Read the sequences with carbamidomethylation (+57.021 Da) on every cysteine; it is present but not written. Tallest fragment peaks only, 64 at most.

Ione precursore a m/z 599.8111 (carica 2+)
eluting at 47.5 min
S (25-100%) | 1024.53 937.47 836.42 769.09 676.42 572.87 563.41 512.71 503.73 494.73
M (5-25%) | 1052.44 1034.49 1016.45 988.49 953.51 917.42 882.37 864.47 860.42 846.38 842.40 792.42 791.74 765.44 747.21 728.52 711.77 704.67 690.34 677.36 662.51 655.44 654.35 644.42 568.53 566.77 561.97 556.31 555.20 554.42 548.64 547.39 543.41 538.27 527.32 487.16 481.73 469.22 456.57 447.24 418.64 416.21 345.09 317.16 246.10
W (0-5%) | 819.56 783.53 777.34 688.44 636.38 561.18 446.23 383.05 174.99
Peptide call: SSSTCLFVAVK (almost certain, 99%)
Calculated monoisotopic mass: 1197.6064 Da; Bond coverage: 9 of 10
Peak annotations:
174.99	b2
246.10	y2
317.16	y3
345.09	b4-H2O
416.21	y4
418.64	y7^2+
469.22	y8^2+
503.73	y9-H2O^2+
512.71	y9^2+
563.41	y5
676.42	y6
677.36	y6 isotope
836.42	y7
864.47	b8-H2O
882.37	b8
937.47	y8
953.51	b9
1024.53	y9
1034.49	b10-H2O
1052.44	b10

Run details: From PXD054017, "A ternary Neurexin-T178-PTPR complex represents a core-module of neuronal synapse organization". The study covers Mus musculus and Rattus norvegicus. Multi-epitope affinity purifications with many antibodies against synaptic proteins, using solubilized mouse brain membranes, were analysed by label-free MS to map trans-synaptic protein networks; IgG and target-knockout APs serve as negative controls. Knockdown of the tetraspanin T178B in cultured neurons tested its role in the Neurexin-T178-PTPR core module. Experimental condition: material: brain membrane fraction; treatment: affinity purification with anti-XKR6; method: Orbitrap Elite, CID top10. Digested with trypsin. MS2 resolution: low (0.5 m/z tolerance).